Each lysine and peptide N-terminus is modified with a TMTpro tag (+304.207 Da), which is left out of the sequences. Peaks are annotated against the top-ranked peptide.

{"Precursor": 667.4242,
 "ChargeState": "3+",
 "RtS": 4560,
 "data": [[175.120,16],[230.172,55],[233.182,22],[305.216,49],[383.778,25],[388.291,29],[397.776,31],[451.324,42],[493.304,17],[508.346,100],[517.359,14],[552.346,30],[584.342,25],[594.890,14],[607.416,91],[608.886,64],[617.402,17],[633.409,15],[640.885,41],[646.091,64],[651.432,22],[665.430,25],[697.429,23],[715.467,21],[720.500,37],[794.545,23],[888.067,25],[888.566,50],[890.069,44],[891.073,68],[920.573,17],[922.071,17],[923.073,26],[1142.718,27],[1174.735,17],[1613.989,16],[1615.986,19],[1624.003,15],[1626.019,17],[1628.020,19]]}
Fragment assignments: 451.324 y1 +K; 508.346 y2 +G; 607.416 y3 +V; 720.500 y4 +I; 794.545 b2 +GK; 397.776 b2++; 584.342 b5++ +PM[Oxidation]E; 640.885 b6++ +L; 697.429 b7++ +I; 1142.718 y8-CH4SO; 646.091 parent-CH4SO+++; 305.216 tag ion
Top candidate: GKPM[Oxidation]ELIVGK - confident, 99%
Modifications: oxidation on M4
Chemical formula: C72[13C]21H161N15[15N]6O23S
Theoretical neutral mass: 1999.2322 Da
Precursor mass error: +9.3 ppm
Bonds covered: 6 of 9
Protein match: AH receptor-interacting protein (Aip, O08915)
Species: Mus musculus
Measured neutral mass: 1999.251 Da

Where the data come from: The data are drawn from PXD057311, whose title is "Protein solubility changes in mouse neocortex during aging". Material from Mus musculus was analysed. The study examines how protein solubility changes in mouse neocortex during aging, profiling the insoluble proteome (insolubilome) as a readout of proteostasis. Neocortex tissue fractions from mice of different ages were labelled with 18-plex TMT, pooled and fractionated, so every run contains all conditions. Experimental condition: run type: fraction series; material: neocortex; fraction: basic pH fraction 30. Protease used: trypsin. Tandem mass spectra were obtained on Orbitrap Exploris 480 by means of HCD fragmentation.